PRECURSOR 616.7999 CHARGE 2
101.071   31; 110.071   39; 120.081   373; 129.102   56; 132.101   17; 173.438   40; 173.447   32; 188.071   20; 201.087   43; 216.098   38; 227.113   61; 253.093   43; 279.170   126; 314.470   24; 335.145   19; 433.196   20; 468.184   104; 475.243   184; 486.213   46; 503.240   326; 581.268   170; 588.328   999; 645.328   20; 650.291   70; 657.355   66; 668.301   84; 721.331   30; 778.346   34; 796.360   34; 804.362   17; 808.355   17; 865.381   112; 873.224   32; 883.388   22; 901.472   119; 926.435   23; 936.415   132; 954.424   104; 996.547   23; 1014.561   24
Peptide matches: {"SQHDLSQSAFL": "99%"}
Formula: C53H81N15O19 | Calculated mass: 1231.5833 Da | Matched intensity: 41% | Bond coverage: 8 of 10 | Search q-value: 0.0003 | Taxon: Homo sapiens | Neutral mass: 1231.585 Da | Stretches of unproven order: S1-Q2, H3-D4
Matched peaks: 120.081 is imm F; 581.268 is b5; 936.415 is b9-H2O; 279.170 is y2; 865.381 is b8-H2O; 468.184 is b4; 954.424 is b9; 668.301 is b6; 650.291 is b6-H2O; 110.071 is imm H; 216.098 is b2; 778.346 is b7-H2O; 796.360 is b7; 101.071 is imm Q; 926.435 is a9; 883.388 is b8; 433.196 is b8-H2O++; 335.145 is b3-H2O; 132.101 is y1

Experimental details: Sampled organism(s): Homo sapiens. The peptides went into the measurement without being digested by a protease. Mass spectrometer used: Orbitrap Fusion.